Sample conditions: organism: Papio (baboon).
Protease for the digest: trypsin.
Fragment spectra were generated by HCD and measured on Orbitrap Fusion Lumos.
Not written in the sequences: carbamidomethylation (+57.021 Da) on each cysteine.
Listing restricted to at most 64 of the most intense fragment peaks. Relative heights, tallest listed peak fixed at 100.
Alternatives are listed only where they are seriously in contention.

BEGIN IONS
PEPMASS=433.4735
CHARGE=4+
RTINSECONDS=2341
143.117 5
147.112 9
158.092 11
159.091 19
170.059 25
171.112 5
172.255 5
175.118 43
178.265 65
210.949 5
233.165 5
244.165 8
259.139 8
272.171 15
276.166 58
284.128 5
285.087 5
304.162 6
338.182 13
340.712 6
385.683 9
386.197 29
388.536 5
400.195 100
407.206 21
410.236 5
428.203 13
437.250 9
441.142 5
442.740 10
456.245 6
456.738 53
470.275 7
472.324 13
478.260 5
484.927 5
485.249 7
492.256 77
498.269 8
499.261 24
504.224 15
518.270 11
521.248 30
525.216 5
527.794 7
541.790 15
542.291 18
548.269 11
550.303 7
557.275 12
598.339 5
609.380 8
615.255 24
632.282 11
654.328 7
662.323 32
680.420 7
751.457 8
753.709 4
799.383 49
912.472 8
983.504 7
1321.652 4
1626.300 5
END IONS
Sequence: NRLDYHIAVQNMTR
Confidence in the match: firm, 99%
Other candidates: nothing close
Theoretical neutral mass: 1729.8682 Da
Matched intensity: 58%
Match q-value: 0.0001
Neutral mass: 1729.865 Da
Order not shown by the fragments: N1-D4
Peak labels:
| m/z | ion |
|---|---|
| 400.20 | b_6^2 |
| 492.26 | b_8^2 |
| 276.17 | y_2 |
| 456.74 | b_7^2 |
| 799.38 | b_6 |
| 175.12 | y_1 |
| 662.32 | b_5 |
| 521.25 | y_4 |
| 499.26 | b_4 |
| 407.21 | y_3 |
| 542.29 | b_9^2 iso1 |
| 504.22 | y_4-17 |
| 541.79 | b_9^2 |
| 632.28 | y_5-17 |
| 158.09 | y_1-17 |
| 912.47 | b_7 |
| 259.14 | y_2-17 |
| 983.50 | b_8 |
| 654.33 | b_11-17^2 |
| 485.25 | YHIA internal |
| 143.12 | AV-28 internal |
| 171.11 | AV internal |